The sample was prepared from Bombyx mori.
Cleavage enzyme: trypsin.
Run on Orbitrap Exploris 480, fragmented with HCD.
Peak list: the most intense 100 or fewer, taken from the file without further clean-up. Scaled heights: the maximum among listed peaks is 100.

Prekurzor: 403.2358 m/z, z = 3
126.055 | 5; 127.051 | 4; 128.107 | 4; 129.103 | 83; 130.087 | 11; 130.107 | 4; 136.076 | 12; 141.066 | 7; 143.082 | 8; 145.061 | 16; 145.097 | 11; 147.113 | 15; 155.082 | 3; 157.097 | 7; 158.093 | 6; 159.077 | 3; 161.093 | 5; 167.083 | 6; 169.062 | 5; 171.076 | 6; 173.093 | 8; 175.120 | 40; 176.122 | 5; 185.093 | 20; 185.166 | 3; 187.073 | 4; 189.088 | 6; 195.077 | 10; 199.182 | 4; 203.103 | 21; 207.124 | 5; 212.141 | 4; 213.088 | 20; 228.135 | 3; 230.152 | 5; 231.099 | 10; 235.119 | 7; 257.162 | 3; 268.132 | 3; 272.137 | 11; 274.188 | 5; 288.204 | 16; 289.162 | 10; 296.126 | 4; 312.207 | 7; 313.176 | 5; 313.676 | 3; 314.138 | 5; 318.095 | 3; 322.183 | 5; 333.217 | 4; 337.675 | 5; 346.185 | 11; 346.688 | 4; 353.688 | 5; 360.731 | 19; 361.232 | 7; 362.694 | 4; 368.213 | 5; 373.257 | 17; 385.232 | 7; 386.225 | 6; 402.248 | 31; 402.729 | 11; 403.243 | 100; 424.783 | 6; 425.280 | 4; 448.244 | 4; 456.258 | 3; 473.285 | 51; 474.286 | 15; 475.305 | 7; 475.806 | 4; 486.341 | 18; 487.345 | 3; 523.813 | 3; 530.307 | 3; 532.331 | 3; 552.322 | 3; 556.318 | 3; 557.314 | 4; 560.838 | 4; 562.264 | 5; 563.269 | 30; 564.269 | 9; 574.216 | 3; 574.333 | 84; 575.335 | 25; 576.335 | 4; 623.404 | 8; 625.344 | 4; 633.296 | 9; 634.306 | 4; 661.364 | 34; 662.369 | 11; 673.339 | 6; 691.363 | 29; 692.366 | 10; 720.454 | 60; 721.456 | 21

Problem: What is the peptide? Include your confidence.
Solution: SGNTKPHIVVR (99%)

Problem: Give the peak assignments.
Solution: 175.120 -> y1, 274.188 -> y2, 373.257 -> y3, 486.341 -> y4, 623.404 -> y5, 312.207 -> y5++, 720.454 -> y6, 360.731 -> y6++, 424.783 -> y7++, 475.305 -> y8++, 560.838 -> y10++, 145.061 -> b2, 158.093 -> y1-NH3, 257.162 -> y2-NH3, 523.813 -> y9-NH3++, 552.322 -> y10-NH3++, 127.051 -> b2-H2O, 176.122 -> y1 isotope, 361.232 -> y6++ isotope, 425.280 -> y7++ isotope, 475.806 -> y8++ isotope, 487.345 -> y4 isotope, 721.456 -> y6 isotope